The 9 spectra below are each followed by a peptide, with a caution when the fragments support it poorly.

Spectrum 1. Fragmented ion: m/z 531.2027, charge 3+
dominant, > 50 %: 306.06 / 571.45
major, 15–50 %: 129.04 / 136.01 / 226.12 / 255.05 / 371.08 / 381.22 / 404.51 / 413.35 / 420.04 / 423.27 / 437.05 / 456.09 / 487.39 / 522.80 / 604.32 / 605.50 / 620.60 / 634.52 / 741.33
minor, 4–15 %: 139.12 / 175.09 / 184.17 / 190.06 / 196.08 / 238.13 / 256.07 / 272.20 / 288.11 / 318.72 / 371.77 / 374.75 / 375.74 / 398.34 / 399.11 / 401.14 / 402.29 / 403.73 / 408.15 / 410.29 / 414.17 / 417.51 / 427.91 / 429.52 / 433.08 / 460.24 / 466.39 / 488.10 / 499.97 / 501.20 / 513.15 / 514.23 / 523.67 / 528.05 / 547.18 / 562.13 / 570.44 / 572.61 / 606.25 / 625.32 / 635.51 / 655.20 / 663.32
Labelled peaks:
  175.09 y1 +R
  272.20 y2 +P
  460.24 y4 +TS
  547.18 y5 +S
  604.32 y6 +G
  741.33 y7 +H
  371.08 y7++
  620.60 y11++
  129.04 b2 +AG
  487.39 y9-H3PO4++
  423.27 b6-H3PO4
  255.05 b4-H3PO4 or y2-NH3
  522.80 y10-H3PO4++ or b10++
  571.45 y11-H3PO4++ or y10++
  136.01 immonium Y
  605.50 y6 isotope
Proposed peptides:
1. AGGS[Phospho]PAS[Phospho]YHGSTSPR (90%)
2. AGGS[Phospho]PASY[Phospho]HGSTSPR (10%)
The doubt is over which residue is modified.
Precursor error: -0.2 ppm

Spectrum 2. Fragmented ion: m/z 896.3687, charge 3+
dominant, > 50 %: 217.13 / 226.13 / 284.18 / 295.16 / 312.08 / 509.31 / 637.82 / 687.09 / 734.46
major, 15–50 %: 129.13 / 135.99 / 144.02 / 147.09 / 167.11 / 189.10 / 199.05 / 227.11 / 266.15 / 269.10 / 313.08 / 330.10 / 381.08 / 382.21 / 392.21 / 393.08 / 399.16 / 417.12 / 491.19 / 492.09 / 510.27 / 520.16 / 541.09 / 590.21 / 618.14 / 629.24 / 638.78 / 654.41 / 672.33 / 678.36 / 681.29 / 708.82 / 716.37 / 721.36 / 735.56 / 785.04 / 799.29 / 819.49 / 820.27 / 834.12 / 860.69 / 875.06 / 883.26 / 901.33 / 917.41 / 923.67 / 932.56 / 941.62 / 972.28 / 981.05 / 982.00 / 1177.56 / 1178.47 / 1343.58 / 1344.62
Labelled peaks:
  147.09 y1 +K
  284.18 y2 +H
  509.31 y4 +PQ
  734.46 y6 +PK
  901.33 y7 +S[Phospho]
  1178.47 y9 +YN
  217.13 b2 +DT
  330.10 b3 +L
  417.12 b4 +S
  129.13 y1-H2O
  266.15 y2-H2O
  716.37 y6-H2O
  1177.56 y10-H3PO4
  199.05 b2-H2O
  399.16 b4-H2O
  189.10 a2
  721.36 y12-H3PO4++ or y11++
  834.12 y14-H3PO4++ or y13++
  917.41 y15-H3PO4++ or y8-H3PO4
  135.99 immonium Y
  510.27 y4 isotope
  735.56 y6 isotope
Proposed peptides:
1. DTLSNPQS[Phospho]PQPS[Phospho]PYNS[Phospho]PKPQHK (75%)
2. DTLS[Phospho]NPQSPQPS[Phospho]PYNS[Phospho]PKPQHK (10%)
3. DTLS[Phospho]NPQS[Phospho]PQPSPYNS[Phospho]PKPQHK (5%)
The doubt is over which residue is modified.

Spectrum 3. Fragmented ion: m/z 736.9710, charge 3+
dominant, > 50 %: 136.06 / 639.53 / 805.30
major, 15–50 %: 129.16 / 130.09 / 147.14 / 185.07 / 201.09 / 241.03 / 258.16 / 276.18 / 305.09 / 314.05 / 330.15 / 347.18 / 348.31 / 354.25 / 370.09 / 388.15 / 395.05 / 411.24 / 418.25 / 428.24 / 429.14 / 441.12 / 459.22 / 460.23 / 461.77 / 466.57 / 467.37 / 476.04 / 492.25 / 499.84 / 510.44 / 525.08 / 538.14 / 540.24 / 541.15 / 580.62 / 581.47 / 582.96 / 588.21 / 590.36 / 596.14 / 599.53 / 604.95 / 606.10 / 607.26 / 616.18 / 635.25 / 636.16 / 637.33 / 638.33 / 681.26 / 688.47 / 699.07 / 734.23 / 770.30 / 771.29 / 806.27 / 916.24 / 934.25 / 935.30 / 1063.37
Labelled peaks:
  147.14 y1 +K
  276.18 y2 +E
  347.18 y3 +A
  476.04 y4 +E
  604.95 y5 +E
  734.23 y6 +E
  805.30 y7 +A
  934.25 y8 +E
  1063.37 y9 +E
  636.16 b5
  638.33 b10++
  129.16 y1-H2O
  258.16 y2-H2O
  330.15 y3-NH3
  916.24 y8-H2O
  354.25 b3-H3PO4
  538.14 b5-H3PO4
  637.33 b6-H3PO4
  460.23 b8-H3PO4++ or b12-H3PO4+++
  806.27 y7 isotope
  935.30 y8 isotope
Proposed peptides:
1. KRS[Phospho]LAVS[Phospho]DEEEAEEEAEK (99%)
Precursor error: +1.8 ppm

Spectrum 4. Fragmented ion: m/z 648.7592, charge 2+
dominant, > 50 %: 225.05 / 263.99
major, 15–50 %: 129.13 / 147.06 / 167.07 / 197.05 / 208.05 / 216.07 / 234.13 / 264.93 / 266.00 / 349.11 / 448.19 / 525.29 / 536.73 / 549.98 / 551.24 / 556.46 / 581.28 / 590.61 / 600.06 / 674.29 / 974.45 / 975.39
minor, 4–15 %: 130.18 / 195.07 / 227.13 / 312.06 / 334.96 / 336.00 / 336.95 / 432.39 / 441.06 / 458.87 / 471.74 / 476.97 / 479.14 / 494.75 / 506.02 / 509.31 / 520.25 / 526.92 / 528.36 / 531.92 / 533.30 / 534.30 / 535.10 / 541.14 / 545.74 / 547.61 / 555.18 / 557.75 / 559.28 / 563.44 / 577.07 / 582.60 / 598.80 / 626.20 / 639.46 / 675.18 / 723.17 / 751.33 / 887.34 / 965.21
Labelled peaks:
  147.06 y1 +K
  234.13 y2 +S
  349.11 y3 +D
  448.19 y4 +V
  674.29 y6 +PE
  536.73 y10++
  225.05 b2 +SH
  312.06 b3 +S
  216.07 y2-H2O
  559.28 y5-H2O
  887.34 y9-H3PO4
  974.45 y10-H3PO4
  751.33 b8-H3PO4
  197.05 a2
  675.18 y6 isotope
  975.39 y10-H3PO4 isotope
Proposed peptides:
1. SHSGSS[Phospho]PEVDSK (65%)
2. SHSGS[Phospho]SPEVDSK (30%)
The doubt is over which residue is modified.

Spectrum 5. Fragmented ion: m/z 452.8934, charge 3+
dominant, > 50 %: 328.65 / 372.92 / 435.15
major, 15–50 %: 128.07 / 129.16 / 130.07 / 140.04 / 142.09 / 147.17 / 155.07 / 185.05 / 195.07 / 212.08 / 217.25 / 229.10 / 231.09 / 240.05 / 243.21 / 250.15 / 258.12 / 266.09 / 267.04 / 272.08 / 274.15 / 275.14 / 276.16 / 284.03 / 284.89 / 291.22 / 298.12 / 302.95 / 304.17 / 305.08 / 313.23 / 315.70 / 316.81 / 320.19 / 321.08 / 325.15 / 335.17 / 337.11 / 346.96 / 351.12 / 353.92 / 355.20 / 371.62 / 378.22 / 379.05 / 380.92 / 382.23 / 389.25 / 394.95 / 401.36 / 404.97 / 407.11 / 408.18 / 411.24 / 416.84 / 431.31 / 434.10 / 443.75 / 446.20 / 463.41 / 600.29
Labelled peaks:
  147.17 y1 +K
  276.16 y2 +E
  389.25 y3 +L
  446.20 y4 +G
  600.29 y6 +GP
  266.09 b2 +KH
  335.17 b3-H3PO4
Proposed peptides:
1. KHS[Phospho]PQVGPGLEK (99%)
Precursor error: -1.1 ppm

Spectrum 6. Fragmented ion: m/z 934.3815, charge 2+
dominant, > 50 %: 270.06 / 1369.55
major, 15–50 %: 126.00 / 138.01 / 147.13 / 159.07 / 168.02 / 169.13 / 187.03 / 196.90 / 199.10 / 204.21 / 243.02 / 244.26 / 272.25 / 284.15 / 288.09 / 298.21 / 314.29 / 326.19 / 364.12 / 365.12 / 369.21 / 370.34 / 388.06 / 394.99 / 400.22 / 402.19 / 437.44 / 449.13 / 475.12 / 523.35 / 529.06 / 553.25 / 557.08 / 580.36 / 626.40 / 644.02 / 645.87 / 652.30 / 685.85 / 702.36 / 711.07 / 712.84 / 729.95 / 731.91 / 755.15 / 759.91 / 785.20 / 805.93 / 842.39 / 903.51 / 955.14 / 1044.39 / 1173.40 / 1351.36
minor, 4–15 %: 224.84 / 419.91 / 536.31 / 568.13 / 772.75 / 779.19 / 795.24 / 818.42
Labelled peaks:
  272.25 y2 +PR
  400.22 y4 +GA
  529.06 y5 +E
  644.02 y6 +D
  187.03 b2 +DA
  288.09 b3 +T
  326.19 y3-NH3
  842.39 y8-H3PO4
  1044.39 y10-H3PO4
  1173.40 y11-H3PO4
  1369.55 y13-H3PO4
  270.06 b3-H2O
  795.24 b8-H2O
  159.07 a2
Proposed peptides:
1. DATIPVESDT[Phospho]DDEGAPR (75%)
2. DATIPVES[Phospho]DTDDEGAPR (25%)
The doubt is over which residue is modified.

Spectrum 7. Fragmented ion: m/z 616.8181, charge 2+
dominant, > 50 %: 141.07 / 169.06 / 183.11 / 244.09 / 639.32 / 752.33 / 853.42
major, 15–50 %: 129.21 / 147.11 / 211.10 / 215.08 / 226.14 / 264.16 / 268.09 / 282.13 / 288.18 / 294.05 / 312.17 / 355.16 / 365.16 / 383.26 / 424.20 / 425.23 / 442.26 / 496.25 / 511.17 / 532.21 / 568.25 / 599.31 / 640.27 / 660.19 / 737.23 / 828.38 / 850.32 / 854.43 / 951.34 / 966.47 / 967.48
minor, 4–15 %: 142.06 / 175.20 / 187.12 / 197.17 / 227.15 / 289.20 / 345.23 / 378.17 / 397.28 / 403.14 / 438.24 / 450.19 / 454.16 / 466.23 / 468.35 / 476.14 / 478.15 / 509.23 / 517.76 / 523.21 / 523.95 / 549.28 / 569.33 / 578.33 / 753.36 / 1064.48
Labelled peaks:
  147.11 y1 +K
  244.09 y2 +P
  345.23 y3 +T
  442.26 y4 +P
  737.23 y7 +AGS[Phospho]
  850.32 y8 +L
  951.34 y9 +T
  1064.48 y10 +L
  169.06 b2 +AP
  282.13 b3 +L
  383.26 b4 +T
  496.25 b5 +L
  226.14 y2-H2O
  424.20 y4-H2O
  511.17 y5-H3PO4
  639.32 y7-H3PO4
  752.33 y8-H3PO4
  853.42 y9-H3PO4
  966.47 y10-H3PO4
  264.16 b3-H2O
  365.16 b4-H2O
  549.28 b6-H2O
  141.07 a2
  355.16 a4
  468.35 a5
  640.27 y7-H3PO4 isotope
  753.36 y8-H3PO4 isotope
  854.43 y9-H3PO4 isotope
  967.48 y10-H3PO4 isotope
Proposed peptides:
1. APLTLAGS[Phospho]PTPK (99%)
Precursor error: +0.2 ppm

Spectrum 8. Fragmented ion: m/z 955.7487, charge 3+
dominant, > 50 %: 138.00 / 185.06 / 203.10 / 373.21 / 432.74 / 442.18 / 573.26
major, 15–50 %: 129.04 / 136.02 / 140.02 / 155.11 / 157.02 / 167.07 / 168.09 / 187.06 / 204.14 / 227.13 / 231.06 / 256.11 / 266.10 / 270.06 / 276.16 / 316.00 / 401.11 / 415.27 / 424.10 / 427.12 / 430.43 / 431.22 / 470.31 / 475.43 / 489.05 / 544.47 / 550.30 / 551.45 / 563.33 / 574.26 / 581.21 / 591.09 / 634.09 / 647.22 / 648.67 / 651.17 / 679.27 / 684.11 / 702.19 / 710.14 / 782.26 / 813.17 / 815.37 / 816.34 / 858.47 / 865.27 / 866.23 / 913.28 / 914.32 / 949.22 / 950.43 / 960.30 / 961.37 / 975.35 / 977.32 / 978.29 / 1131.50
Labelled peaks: none made
Proposed peptides: none found

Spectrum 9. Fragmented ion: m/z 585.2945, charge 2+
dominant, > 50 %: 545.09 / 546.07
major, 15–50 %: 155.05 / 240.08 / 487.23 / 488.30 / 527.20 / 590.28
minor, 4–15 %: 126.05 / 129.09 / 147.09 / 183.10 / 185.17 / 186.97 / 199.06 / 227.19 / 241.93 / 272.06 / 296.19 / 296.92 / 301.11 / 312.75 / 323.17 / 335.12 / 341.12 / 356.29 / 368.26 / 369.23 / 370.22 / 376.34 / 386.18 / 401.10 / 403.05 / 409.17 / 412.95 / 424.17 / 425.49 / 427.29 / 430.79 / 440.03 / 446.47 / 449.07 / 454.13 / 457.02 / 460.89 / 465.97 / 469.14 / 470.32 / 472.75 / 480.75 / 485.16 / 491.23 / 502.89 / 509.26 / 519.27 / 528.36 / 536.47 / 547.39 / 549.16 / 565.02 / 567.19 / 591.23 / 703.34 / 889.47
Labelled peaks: none made
Proposed peptides: not identified

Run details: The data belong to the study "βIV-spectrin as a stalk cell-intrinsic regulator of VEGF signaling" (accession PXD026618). Sample: Mus musculus. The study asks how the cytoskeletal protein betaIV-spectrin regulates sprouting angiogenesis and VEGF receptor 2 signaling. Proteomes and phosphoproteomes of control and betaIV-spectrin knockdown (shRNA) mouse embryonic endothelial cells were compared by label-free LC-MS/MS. Acquired on Orbitrap Fusion Lumos. Low-resolution MS/MS; allow 0.5 m/z on fragment masses.